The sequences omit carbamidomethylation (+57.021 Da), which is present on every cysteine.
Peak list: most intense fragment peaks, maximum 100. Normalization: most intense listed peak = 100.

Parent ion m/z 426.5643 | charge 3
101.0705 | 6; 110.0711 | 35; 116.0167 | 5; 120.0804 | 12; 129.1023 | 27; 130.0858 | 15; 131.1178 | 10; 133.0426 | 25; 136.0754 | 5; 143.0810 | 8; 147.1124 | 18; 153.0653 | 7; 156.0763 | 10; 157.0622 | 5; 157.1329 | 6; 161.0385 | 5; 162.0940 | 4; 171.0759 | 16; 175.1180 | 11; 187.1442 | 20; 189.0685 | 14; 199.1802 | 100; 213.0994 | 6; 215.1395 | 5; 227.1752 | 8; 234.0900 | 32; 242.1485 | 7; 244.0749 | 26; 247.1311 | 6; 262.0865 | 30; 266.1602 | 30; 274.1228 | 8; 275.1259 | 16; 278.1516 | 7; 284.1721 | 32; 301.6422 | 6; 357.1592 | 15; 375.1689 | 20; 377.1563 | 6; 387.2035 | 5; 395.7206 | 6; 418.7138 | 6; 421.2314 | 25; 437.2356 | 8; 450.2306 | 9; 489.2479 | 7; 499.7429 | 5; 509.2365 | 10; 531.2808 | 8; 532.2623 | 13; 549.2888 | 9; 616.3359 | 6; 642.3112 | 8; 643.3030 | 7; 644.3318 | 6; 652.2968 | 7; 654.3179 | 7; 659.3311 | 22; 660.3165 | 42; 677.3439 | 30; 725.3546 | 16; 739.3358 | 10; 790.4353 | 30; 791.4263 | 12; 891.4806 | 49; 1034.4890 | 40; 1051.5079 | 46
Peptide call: LICTIQQHHK (60%); LLCTIQQHHK (40%)
Observed mass: 1276.671 Da
Fragment assignments (best match): {"imm Q": 101.0705, "imm H": 110.0711, "y1-18": 129.1023, "y1-17": 130.0858, "imm C(cam)": 133.0426, "y1": 147.1124, "internal TI-28": 187.1442, "a2": 199.1802, "internal TI": 215.1395, "b2": 227.1752, "internal CT-28": 234.0900, "internal IQ": 242.1485, "internal CT-18": 244.0749, "internal HH-28": 247.1311, "internal CT": 262.0865, "y2-18": 266.1602, "internal IC": 274.1228, "internal HH": 275.1259, "y2": 284.1721, "internal ICT-18": 357.1592, "internal ICT": 375.1689, "b3": 387.2035, "y6^2+": 395.7206, "y3": 421.2314, "y7-18^2+": 437.2356, "b8-17^2+": 489.2479, "y4-18": 531.2808, "y4-17": 532.2623, "y4": 549.2888, "y5-17": 660.3165, "y5": 677.3439, "y6": 790.4353, "y7": 891.4806, "y8-17": 1034.4890, "y8": 1051.5079}

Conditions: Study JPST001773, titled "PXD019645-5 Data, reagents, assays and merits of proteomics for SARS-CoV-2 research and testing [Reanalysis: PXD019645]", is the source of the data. Proteins were subjected to digestion with trypsin. The peptides were measured on Orbitrap Fusion Lumos.